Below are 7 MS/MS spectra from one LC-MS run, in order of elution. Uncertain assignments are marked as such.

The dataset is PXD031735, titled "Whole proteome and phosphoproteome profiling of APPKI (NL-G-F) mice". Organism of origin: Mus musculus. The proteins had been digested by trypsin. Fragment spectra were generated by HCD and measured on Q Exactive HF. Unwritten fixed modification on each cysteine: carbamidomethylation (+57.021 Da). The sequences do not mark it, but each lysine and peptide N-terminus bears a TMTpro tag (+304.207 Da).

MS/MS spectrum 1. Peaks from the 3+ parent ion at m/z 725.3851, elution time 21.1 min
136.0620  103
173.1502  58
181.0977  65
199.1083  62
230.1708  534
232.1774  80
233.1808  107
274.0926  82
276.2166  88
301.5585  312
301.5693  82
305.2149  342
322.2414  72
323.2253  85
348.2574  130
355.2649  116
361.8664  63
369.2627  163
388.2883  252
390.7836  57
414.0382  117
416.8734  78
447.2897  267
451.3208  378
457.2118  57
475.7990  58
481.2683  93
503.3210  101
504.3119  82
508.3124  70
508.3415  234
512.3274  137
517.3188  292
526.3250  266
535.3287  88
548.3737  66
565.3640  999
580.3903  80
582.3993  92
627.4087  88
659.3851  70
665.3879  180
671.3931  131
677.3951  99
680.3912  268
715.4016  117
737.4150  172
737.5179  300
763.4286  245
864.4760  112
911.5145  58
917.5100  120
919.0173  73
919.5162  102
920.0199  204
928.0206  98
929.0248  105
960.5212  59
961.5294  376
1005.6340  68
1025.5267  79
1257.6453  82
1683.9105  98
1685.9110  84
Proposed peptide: no reliable match

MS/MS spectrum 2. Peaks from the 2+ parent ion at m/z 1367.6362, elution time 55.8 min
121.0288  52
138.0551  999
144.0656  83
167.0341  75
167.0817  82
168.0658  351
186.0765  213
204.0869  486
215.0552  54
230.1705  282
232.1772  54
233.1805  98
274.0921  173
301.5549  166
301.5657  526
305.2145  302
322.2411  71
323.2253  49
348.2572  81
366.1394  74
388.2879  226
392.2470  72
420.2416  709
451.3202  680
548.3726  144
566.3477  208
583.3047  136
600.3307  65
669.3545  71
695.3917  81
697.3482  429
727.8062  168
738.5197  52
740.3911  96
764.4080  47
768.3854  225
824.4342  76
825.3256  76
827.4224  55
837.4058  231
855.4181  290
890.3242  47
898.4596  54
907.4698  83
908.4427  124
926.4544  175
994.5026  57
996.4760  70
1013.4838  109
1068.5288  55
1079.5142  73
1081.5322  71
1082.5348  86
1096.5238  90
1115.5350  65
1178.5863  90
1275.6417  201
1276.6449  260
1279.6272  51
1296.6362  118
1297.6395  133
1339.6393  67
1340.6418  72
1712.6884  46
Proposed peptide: DYNASASTIS(+79.97)PPSSM(+15.99)EEDK selected as M+1
Probability correct: 65%
Could also be: DYNASAST(+79.97)ISPPSSM(+15.99)EEDK selected as M+1 (prob. 30%)
The fragments leave the site open.
Fragment matches for the first candidate: whole tag at 305.2145 | a1+ at 392.2470 | b1+ at 420.2416 | y1+ at 451.3202 | y2+ at 566.3477 | b2+ at 583.3047 | a3+ at 669.3545 | y3+ at 695.3917 | b3+ at 697.3482 | a4+ at 740.3911 | b4+ at 768.3854 | y4+ at 824.4342 | a5+ at 827.4224 | b5-H2O+ at 837.4058 | b5+ at 855.4181 | a6+ at 898.4596 | y5-CH4SO+ at 907.4698 | b6-H2O+ at 908.4427 | b6+ at 926.4544 | y6-CH4SO+ at 994.5026 | b7+ at 1013.4838 | y7-CH4SO+ at 1081.5322 | y7-CH4SO+ 13C at 1082.5348 | b8-H2O+ at 1096.5238 | y8-CH4SO+ at 1178.5863 | y9-CH4SO+ at 1275.6417 | y9-CH4SO+ 13C at 1276.6449 | b10-H3PO4+ at 1296.6362 | b10-H3PO4+ 13C at 1297.6395 | y9+ at 1339.6393 | y9+ 13C at 1340.6418

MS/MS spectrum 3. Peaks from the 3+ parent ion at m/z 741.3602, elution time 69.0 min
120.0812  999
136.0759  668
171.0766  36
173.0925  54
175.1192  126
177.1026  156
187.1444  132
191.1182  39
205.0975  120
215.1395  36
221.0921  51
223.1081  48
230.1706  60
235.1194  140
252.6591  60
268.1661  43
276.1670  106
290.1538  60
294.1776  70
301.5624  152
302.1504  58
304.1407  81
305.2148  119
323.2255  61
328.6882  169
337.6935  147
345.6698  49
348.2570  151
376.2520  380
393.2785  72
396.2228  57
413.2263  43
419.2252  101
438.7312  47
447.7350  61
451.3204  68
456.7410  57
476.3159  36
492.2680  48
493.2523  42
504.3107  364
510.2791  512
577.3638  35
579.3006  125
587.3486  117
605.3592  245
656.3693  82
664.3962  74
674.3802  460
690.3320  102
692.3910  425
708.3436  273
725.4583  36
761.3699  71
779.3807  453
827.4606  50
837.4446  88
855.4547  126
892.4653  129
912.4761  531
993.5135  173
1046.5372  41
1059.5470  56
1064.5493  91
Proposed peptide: AQTSYGFATLAES(+79.97)PHTR selected as M+1
Probability correct: 99%
Fragment matches: imm(F) at 120.0812 | imm(Y) at 136.0759 | internal AT at 173.0925 | y1+ at 175.1192 | internal GF-CO at 177.1026 | internal TL-CO at 187.1444 | internal GF at 205.0975 | internal TL at 215.1395 | internal YG at 221.0921 | internal PH at 235.1194 | y2+ at 276.1670 | y5-H3PO4++ at 290.1538 | whole tag at 305.2148 | a1+ at 348.2570 | b1+ at 376.2520 | y3+ at 413.2263 | a2+ at 476.3159 | y4-H2O+ at 492.2680 | y4-NH3+ at 493.2523 | b2+ at 504.3107 | y4+ at 510.2791 | a3+ at 577.3638 | y5-H3PO4+ at 579.3006 | b3-H2O+ at 587.3486 | b3+ at 605.3592 | a4+ at 664.3962 | b4-H2O+ at 674.3802 | b4+ at 692.3910 | y6-H3PO4+ at 708.3436 | y7-H3PO4+ at 779.3807 | a5+ at 827.4606 | b5-H2O+ at 837.4446 | b5+ at 855.4547 | y8-H3PO4+ at 892.4653 | b6+ at 912.4761 | y9-H3PO4+ at 993.5135 | b7+ at 1059.5470 | y10-H3PO4+ at 1064.5493

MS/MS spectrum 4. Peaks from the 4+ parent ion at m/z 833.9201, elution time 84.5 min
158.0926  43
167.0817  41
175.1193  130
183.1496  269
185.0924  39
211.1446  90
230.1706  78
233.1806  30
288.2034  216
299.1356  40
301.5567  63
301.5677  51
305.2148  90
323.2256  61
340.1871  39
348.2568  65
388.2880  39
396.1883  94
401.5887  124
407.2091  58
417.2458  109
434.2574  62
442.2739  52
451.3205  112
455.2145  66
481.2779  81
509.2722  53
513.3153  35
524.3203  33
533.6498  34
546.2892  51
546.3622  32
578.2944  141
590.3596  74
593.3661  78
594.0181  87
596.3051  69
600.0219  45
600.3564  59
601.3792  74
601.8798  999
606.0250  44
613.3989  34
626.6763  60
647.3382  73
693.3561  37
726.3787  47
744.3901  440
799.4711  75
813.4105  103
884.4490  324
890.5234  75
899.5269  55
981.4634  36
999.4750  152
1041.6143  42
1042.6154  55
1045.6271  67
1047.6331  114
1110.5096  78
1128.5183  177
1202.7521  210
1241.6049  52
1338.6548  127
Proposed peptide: ERPKT(+79.97)PPSNLSPIEDAS(+79.97)PTEELR selected as M+1
Probability correct: 98%
Fragment matches: y1-NH3+ at 158.0926 | internal PS-H2O at 167.0817 | y1+ at 175.1193 | internal PI-CO at 183.1496 | internal PS at 185.0924 | internal PI at 211.1446 | y2+ at 288.2034 | internal PSN at 299.1356 | whole tag at 305.2148 | internal PIE at 340.1871 | internal PPSN at 396.1883 | y7-H3PO4++ at 407.2091 | y3+ at 417.2458 | b1+ at 434.2574 | internal PIED at 455.2145 | internal PPSNL at 509.2722 | y4+ at 546.2892 | b2+ at 590.3596 | internal PPSNLS at 596.3051 | b5-H3PO4++ at 601.8798 | y5+ at 647.3382 | y6-H2O+ at 726.3787 | y6+ at 744.3901 | b9-H3PO4++ at 799.4711 | y7-H3PO4+ at 813.4105 | y8-H3PO4+ at 884.4490 | b11-H3PO4++ at 899.5269 | y9-H3PO4+ at 999.4750 | y10-H3PO4+ at 1128.5183 | b5-H3PO4+ at 1202.7521 | y11-H3PO4+ at 1241.6049 | y12-H3PO4+ at 1338.6548

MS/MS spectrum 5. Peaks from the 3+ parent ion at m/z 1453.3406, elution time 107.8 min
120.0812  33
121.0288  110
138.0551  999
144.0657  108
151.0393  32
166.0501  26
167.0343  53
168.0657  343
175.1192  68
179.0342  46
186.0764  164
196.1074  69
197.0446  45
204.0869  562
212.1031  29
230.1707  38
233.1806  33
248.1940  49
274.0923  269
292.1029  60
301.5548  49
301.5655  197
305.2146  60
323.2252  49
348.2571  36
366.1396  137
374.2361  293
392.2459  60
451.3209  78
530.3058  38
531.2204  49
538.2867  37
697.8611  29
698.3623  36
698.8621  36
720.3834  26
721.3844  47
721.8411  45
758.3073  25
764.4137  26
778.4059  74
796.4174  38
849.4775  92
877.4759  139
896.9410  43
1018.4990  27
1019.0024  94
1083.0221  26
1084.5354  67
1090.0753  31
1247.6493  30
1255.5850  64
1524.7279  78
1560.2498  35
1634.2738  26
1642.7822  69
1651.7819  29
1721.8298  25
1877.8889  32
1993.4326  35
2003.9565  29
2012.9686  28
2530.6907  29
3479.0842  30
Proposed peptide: SPS(+79.97)YGVPSAPPTLEGS(+79.97)AEEPFPGGGEGPRPGPSSEQLNR selected as M+2
Probability correct: 25%
Could also be: SPS(+79.97)YGVPSAPPT(+79.97)LEGSAEEPFPGGGEGPRPGPSSEQLNR selected as M+2 (prob. 15%); SPS(+79.97)YGVPS(+79.97)APPTLEGSAEEPFPGGGEGPRPGPSSEQLNR selected as M+2 (prob. 15%); S(+79.97)PSYGVPSAPPTLEGS(+79.97)AEEPFPGGGEGPRPGPSSEQLNR selected as M+2 (prob. 15%)
The fragments leave the site open.
Fragment matches for the first candidate: imm(F) at 120.0812 | y1+ at 175.1192 | whole tag at 305.2146 | b1+ at 392.2459 | y4+ at 530.3058 | y13++ at 697.8611 | y13++ 13C at 698.3623 | y13++ 13C2 at 698.8621 | b4-H3PO4+ at 721.3844 | b5-H3PO4+ at 778.4059 | b6-H3PO4+ at 877.4759 | y20++ at 1018.4990 | y20++ 13C at 1019.0024 | y21++ at 1083.0221 | y10+ at 1084.5354

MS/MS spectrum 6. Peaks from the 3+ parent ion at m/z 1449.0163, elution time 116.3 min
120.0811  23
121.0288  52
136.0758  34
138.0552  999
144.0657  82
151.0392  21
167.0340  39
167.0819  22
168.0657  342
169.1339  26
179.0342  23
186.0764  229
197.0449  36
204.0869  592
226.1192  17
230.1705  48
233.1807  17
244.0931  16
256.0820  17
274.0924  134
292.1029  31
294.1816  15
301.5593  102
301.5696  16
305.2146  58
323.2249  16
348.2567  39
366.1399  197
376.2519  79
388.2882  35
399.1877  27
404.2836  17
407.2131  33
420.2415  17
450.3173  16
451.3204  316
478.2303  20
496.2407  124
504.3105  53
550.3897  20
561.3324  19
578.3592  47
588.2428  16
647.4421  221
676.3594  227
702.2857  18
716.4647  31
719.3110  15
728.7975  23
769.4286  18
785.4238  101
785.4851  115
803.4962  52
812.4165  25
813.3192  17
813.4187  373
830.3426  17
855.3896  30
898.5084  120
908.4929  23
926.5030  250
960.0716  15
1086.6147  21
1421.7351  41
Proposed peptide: AQGDHLPPVSDPFDNNNQIAYVDQSDSVDSS(+79.97)PVK selected as M+1
Probability correct: 75%
Could also be: AQGDHLPPVSDPFDNNNQIAYVDQSDSVDS(+79.97)SPVK selected as M+1 (prob. 10%)
The fragments leave the site open.
Fragment matches for the first candidate: imm(F) at 120.0811 | imm(Y) at 136.0758 | internal PPV at 294.1816 | whole tag at 305.2146 | a1+ at 348.2567 | b1+ at 376.2519 | internal PVSD at 399.1877 | b5++ at 407.2131 | y1+ at 451.3204 | internal PPVSD at 496.2407 | b2+ at 504.3105 | y2+ at 550.3897 | b3+ at 561.3324 | internal PFDNN at 588.2428 | y3+ at 647.4421 | b4+ at 676.3594 | internal PFDNNN at 702.2857 | y4-H3PO4+ at 716.4647 | a5+ at 785.4238 | y5-H3PO4+ at 803.4962 | b5+ at 813.4187 | a6+ at 898.5084 | b6-H2O+ at 908.4929 | b6+ at 926.5030 | b11+ at 1421.7351

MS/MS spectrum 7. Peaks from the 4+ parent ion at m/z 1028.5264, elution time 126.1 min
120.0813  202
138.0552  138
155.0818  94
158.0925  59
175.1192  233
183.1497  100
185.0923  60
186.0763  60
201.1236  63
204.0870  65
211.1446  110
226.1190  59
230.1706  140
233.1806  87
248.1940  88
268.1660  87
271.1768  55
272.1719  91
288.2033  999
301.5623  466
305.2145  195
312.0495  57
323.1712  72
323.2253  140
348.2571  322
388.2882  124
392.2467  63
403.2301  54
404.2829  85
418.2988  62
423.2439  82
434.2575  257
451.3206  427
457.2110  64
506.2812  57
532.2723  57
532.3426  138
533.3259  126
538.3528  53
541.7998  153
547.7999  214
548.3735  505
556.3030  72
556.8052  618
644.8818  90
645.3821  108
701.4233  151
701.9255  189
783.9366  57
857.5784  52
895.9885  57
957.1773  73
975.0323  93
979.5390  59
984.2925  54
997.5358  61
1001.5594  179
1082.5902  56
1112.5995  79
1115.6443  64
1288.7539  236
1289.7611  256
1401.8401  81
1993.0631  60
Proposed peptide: EVS(+79.97)SRPST(+79.97)PGLSVVSGISATSEDIPNKIEDLR selected as M+2
Probability correct: 20%
Could also be: EVSS(+79.97)RPST(+79.97)PGLSVVSGISATSEDIPNKIEDLR selected as M+2 (prob. 15%); EVS(+79.97)SRPS(+79.97)TPGLSVVSGISATSEDIPNKIEDLR selected as M+2 (prob. 5%); EVS(+79.97)SRPSTPGLS(+79.97)VVSGISATSEDIPNKIEDLR selected as M+2 (prob. 5%)
The fragments leave the site open.
Fragment matches for the first candidate: y1-NH3+ at 158.0925 | y1+ at 175.1192 | internal PGL at 268.1660 | y2-NH3+ at 271.1768 | y2+ at 288.2033 | whole tag at 305.2145 | y3+ at 403.2301 | b5-H3PO4++ at 423.2439 | b1+ at 434.2575 | y4+ at 532.2723 | b2+ at 533.3259 | y8++ at 644.8818 | y8++ 13C at 645.3821 | y9++ at 701.4233 | y9++ 13C at 701.9255 | internal PNKIED at 1001.5594 | y8+ at 1288.7539 | y8+ 13C at 1289.7611 | y9+ at 1401.8401